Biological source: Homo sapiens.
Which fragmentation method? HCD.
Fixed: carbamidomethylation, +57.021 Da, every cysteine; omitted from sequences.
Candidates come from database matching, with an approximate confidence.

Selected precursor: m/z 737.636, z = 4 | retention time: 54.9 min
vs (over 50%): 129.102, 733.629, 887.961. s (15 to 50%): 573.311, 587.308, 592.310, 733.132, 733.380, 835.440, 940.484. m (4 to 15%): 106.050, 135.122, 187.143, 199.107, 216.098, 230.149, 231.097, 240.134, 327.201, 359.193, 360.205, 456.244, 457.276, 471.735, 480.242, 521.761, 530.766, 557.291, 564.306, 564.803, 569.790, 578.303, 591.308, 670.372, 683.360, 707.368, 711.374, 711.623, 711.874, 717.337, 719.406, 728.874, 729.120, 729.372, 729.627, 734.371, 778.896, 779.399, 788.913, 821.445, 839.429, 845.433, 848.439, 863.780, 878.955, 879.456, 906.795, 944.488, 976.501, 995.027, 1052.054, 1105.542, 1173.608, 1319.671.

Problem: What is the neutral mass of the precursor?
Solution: With 1.00728 as the proton mass, (m/z − 1.00728) × 4 = 2946.515 Da.

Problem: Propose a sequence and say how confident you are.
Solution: KTETQEKNTLPTKETIEQEKRSEIS
Confidence in the match: 0.99
Competing matches: none

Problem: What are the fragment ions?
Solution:
106.050  y1
199.107  internal PT
216.098  internal NT
230.149  b2
231.097  internal TE
327.201  internal PTK
359.193  b3
360.205  y6^2
456.244  internal PTKE
457.276  internal KNTL
480.242  b8^2
521.761  b9-H2O^2
530.766  b9^2
557.291  internal PTKET
578.303  b10-H2O^2
587.308  b10^2
591.308  y5
592.310  y15^3
670.372  internal PTKETI
717.337  b6
719.406  y6
733.132  precursor-H2O^4
733.380  precursor-NH3^4
733.629  precursor-NH3^4 isotope
788.913  y13^2
839.429  y14^2
845.433  b7
848.439  y7
863.780  y22^3
878.955  y15-H2O^2
879.456  y15-NH3^2
887.961  y15^2
906.795  y23^3
940.484  y24^3
976.501  y8
995.027  y17^2
1052.054  y18^2
1105.542  y9
1173.608  b10
1319.671  y11

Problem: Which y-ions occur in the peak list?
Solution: y1, y5, y6, y7, y8, y9, y11, y13, y14, y15, y17, y18, y22, y23 and y24.

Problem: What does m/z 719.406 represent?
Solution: m/z 719.406 is due to y6, that is, the last 6 residues (KRSEIS), charge 1+.

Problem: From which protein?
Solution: Thymosin beta-10 (TMSB10, P63313), residues 20 to 44.

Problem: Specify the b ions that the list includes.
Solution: b2, b3, b6, b7, b8, b9 and b10.